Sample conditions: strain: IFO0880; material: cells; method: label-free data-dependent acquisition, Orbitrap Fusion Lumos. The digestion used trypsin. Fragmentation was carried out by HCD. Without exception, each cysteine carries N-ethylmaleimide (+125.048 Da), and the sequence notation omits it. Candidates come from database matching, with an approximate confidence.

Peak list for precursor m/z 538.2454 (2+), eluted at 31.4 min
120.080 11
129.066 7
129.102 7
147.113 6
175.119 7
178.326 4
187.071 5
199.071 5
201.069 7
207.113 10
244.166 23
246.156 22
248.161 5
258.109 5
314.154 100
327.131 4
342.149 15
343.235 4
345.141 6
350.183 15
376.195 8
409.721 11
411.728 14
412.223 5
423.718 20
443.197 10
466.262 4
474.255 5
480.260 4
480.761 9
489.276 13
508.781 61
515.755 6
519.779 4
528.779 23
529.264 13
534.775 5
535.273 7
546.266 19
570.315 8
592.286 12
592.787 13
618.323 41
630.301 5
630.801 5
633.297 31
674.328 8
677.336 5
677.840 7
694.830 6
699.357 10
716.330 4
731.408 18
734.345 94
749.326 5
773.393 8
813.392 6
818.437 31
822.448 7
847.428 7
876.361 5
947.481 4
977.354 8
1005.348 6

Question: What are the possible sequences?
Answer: CITSGGADAR
P(correct): 0.99

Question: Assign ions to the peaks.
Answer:
mz,ion
175.12,y1
201.07,a1
246.16,y2
314.15,a2
342.15,b2
443.20,b3
546.27,y6
633.30,y7
716.33,y8-H2O
734.35,y8
847.43,y9
Another precursor seems to contribute: AGESIELNSR (2+, m/z 538.27): b2 129.07, b3 258.11, b4 345.14, y3 376.20, y4 489.28, y5 618.32, y6 731.41, y7 818.44, y8 947.48